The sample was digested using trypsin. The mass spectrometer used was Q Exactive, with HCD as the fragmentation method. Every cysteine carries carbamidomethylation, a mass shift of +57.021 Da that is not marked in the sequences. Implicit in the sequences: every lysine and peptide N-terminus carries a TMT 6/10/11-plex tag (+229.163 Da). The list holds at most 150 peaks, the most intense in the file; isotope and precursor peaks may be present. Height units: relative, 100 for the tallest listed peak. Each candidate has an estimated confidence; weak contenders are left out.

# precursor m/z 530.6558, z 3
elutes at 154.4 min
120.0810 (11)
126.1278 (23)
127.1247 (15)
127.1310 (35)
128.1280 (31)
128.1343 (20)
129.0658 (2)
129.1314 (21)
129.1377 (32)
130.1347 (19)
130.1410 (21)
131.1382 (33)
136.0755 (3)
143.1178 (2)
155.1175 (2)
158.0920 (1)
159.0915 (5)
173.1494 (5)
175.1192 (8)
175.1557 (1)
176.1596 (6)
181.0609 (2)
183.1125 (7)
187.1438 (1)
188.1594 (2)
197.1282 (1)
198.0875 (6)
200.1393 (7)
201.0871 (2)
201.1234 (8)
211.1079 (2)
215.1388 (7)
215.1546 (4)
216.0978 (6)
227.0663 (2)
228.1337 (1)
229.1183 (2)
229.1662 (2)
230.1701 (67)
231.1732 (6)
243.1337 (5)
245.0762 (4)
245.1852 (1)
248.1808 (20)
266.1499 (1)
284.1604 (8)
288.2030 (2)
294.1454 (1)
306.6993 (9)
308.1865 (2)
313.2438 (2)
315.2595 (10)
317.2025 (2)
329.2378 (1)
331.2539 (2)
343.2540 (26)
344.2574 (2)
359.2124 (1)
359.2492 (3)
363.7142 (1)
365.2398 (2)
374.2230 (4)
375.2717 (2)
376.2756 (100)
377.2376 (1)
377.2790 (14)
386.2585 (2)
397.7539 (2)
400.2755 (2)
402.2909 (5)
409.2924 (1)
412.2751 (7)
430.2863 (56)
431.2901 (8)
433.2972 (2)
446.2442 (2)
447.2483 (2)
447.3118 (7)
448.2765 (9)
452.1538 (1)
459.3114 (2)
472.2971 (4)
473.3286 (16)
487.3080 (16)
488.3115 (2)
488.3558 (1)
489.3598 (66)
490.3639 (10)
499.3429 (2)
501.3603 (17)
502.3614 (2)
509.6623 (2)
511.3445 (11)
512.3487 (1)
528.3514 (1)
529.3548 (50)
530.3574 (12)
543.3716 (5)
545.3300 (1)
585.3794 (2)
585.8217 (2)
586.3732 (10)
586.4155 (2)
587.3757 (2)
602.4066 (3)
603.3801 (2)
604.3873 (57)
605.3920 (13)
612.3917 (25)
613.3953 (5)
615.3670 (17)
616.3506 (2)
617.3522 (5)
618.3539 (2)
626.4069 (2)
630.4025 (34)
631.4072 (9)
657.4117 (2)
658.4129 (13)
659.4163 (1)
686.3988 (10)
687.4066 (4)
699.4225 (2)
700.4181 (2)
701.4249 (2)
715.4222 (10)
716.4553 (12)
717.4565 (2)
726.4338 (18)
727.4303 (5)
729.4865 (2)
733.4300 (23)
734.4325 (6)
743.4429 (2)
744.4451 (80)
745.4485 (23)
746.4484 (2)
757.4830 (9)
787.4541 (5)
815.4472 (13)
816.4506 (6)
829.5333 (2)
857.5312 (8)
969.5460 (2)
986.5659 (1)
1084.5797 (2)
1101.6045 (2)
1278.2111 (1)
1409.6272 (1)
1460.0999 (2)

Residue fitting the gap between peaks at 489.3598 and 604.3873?
A difference of 115.0275 is observed; it matches aspartate (D), residue mass 115.0269.

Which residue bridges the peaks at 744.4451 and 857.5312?
The step is 113.0861; leucine or isoleucine (L/I) has residue mass 113.0841 and matches it.

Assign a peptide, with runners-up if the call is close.
LSVTNLEDLK - secure, 99%

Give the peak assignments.
376.2756 y1+, 489.3598 y2+, 245.1852 y2++, 604.3873 y3+, 733.4300 y4+, 343.2540 b1+, 430.2863 b2+, 630.4025 b4+, 744.4451 b5+, 857.5312 b6+, 986.5659 b7+, 1101.6045 b8+, 359.2492 y1-NH3+, 586.3732 y3-H2O+, 715.4222 y4-H2O+, 412.2751 b2-H2O+, 511.3445 b3-H2O+, 612.3917 b4-H2O+, 726.4338 b5-H2O+, 969.5460 b7-NH3+, 1084.5797 b8-NH3+, 315.2595 a1+, 402.2909 a2+, 501.3603 a3+, 602.4066 a4+, 716.4553 a5+, 829.5333 a6+, 183.1125 int(VT-H2O), 198.0875 int(TN-H2O), 200.1393 int(NL-CO), 201.1234 int(VT), 215.1388 int(LE-CO), 216.0978 int(TN), 227.0663 int(ED-H2O), 228.1337 int(NL), 229.1183 int(DL), 243.1337 int(LE), 245.0762 int(ED), 230.1701 whole tag, 126.1278 reporter ion, 127.1247 reporter ion, 127.1310 reporter ion, 128.1280 reporter ion, 128.1343 reporter ion, 129.1314 reporter ion, 129.1377 reporter ion, 130.1347 reporter ion, 130.1410 reporter ion, 131.1382 reporter ion, 231.1732 whole tag 13C, 344.2574 b1+ 13C, 377.2790 y1+ 13C, 431.2901 b2+ 13C, 490.3639 y2+ 13C, 502.3614 a3+ 13C, 512.3487 b3-H2O+ 13C, 587.3757 y3-H2O+ 13C, 605.3920 y3+ 13C, 613.3953 b4-H2O+ 13C, 631.4072 b4+ 13C, 717.4565 a5+ 13C, 734.4325 y4+ 13C, 745.4485 b5+ 13C, 746.4484 b5+ 13C2

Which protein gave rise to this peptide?
Diacylglycerol lipase-beta (DAGLB, Q8NCG7), residues 500 to 509.

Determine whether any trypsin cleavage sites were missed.
None present.

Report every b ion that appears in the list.
b1, b2, b4, b5, b6, b7 and b8.

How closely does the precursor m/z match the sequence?
We calculate m/z 530.6553, so the error is +0.9 ppm.